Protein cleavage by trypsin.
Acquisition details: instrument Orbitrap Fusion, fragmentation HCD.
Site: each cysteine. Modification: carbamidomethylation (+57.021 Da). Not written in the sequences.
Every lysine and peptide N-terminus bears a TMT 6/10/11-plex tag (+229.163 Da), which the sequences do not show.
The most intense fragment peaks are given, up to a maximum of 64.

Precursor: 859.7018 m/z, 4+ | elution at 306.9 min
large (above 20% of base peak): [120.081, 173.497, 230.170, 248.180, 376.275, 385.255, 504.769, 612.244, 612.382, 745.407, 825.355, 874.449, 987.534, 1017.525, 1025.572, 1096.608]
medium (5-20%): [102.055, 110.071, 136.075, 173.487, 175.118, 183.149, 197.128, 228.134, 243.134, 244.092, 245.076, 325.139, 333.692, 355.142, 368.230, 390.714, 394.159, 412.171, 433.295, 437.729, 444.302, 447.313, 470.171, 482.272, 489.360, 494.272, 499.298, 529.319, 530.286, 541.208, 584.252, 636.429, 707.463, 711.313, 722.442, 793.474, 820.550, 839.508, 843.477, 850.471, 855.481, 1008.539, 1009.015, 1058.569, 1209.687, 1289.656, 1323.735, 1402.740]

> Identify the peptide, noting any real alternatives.
ITWDELASSGLPPCDAAVNLAGENILNPLR 0.99

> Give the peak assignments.
874.449,b5
1025.572,y9
230.170,cleaved tag
1017.525,y19²⁺
745.407,b4
987.534,b6
385.255,y3
1096.608,y10
612.244,internal PPCDAA
612.382,y5
499.298,y4
470.171,internal PPCD
175.118,y1
839.508,y7
541.208,internal PPCDA
1058.569,b7
1289.656,b10
444.302,b2
1008.539,y9-NH3
1323.735,y12
1209.687,y11
102.055,Imm-E
244.092,internal EN
368.230,y3-NH3
1402.740,b11
1009.015,y19-NH3²⁺
243.134,internal EL
245.076,internal DE
228.134,internal NL
355.142,internal PPC
482.272,y4-NH3

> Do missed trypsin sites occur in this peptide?
None were missed.

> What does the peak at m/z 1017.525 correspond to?
m/z 1017.525 represents y19²⁺, namely the last 19 residues (PPCDAAVNLAGENILNPLR), charge 2+.

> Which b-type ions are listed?
b2, b4, b5, b6, b7, b10 and b11.

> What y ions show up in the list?
y1, y3, y4, y5, y7, y9, y10, y11, y12 and y19.